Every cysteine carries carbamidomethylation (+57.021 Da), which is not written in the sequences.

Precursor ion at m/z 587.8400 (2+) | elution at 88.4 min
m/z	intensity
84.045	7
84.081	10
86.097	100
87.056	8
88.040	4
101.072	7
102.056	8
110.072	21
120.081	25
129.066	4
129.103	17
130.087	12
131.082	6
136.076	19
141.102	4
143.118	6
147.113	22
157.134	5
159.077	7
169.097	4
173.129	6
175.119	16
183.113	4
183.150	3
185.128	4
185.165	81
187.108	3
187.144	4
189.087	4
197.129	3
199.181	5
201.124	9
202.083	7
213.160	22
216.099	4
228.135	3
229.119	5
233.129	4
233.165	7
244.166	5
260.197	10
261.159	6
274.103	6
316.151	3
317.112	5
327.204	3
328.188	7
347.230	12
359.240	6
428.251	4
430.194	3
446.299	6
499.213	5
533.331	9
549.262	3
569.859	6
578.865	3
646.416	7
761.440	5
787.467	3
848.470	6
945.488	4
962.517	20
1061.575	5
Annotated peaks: y1 at 147.113, y2 at 260.197, y3 at 347.230, y4 at 446.299, y5 at 533.331, y6 at 646.416, y7 at 761.440, y8 at 848.470, y9 at 962.517, y10 at 1061.575, b2 at 213.160, b3 at 327.204, y1-H2O at 129.103, y1-NH3 at 130.087, y9-NH3 at 945.488, a2 at 185.165, internal-SV-H2O at 169.097, internal-LS-CO at 173.129, internal-LS-H2O at 183.113, internal-SV at 187.108, internal-LS at 201.124, internal-NS at 202.083, internal-DL at 229.119, internal-SDL at 316.151, internal-NSD at 317.112, internal-NSDL at 430.194, Imm-K-NH3 at 84.081, Imm-L/I at 86.097, Imm-N at 87.056, Imm-D at 88.040
What it could be:
#1 LVNSDLSVSIK | confident
Mods: none
Chemical formula: C51H91N13O18
Calculated monoisotopic mass: 1173.6605 Da
Intensity explained: 64%
Bonds covered: 10 of 10
Observed mass: 1173.665 Da
Order taken from the database: none

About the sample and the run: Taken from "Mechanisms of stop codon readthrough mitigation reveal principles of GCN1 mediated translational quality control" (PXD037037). Species listed for the study: Caenorhabditis elegans and Homo sapiens. Proteins were subjected to digestion with trypsin. For these measurements the instrument was Q Exactive HF and fragmentation was done by HCD.